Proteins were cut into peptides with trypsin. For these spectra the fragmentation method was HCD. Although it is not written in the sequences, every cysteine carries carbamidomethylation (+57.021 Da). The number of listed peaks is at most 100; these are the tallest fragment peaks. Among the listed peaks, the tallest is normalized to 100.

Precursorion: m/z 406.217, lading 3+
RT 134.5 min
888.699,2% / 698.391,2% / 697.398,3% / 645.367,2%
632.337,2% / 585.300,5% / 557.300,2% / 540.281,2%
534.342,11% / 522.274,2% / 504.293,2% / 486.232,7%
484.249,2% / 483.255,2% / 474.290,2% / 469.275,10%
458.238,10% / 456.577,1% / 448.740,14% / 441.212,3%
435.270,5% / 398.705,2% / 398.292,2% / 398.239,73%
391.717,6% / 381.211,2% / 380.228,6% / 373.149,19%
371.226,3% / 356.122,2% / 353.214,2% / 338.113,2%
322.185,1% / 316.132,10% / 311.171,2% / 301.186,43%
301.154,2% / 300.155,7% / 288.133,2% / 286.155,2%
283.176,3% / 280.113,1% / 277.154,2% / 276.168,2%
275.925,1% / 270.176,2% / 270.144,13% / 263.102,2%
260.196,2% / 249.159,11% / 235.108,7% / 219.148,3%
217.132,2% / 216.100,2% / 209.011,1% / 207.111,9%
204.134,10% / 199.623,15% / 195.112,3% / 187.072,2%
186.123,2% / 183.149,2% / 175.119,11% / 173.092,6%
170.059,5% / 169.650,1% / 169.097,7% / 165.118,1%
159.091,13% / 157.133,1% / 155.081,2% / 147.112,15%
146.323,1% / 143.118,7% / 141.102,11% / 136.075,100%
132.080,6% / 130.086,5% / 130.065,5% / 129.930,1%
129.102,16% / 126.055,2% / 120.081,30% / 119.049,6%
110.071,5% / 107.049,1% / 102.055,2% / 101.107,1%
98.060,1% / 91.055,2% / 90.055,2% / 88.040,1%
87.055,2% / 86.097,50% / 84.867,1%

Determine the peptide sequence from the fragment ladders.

The precursor has m/z 406.217 and charge 3+, which gives a neutral mass of 1215.629 Da.

Reading the y ions from the C-terminus, with water plus a proton (19.018) as the start:
y1 147.112: +128.094 = K
y2 204.134: +57.022 = G
y3 301.186: +97.052 = P
y4 398.239: +97.053 = P
y5 469.275: +71.036 = A
y6 632.337: +163.062 = Y
The gap from the last y ion to the whole peptide (MH+) is 584.30, which corresponds to residues left unassigned

Reading from the N-terminal end, the b series starts at a proton (1.007):
b2 316.132: +315.125 = possibly E + W (order not shown)
b3 373.149: +57.017 = G
b4 486.232: +113.083 = L/I
b5 585.300: +99.068 = V

Together the steps give <315.125>GLVYAPPGK, with each open stretch written as its mass. Leu and Ile weigh the same, so both are written L.

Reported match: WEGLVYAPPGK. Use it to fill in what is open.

WE accounts for the 315.125 gap (calc. 315.122).
Whole peptide: calculated 1215.629 Da, measured 1215.629.

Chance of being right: 0.99
Annotated peaks:
- L/I immonium, 86.10
- K immonium, 101.11
- E immonium, 102.06
- y1-H2O, 129.10
- y1-NH3, 130.09
- Y immonium, 136.08
- int(AP-CO), 141.10
- y1, 147.11
- int(PG), 155.08
- W immonium, 159.09
- int(AP), 169.10
- y2-H2O, 186.12
- int(EG), 187.07
- int(PP), 195.11
- y4 2+, 199.62
- y2, 204.13
- int(YA-CO), 207.11
- int(YA), 235.11
- y3-H2O, 283.18
- a2, 288.13
- int(EGL), 300.16
- y3, 301.19
- b2, 316.13
- b3, 373.15
- y4-H2O, 380.23
- y4-NH3, 381.21
- y4, 398.24
- a4, 458.24
- y5, 469.28
- b4, 486.23
- b5, 585.30
- y6, 632.34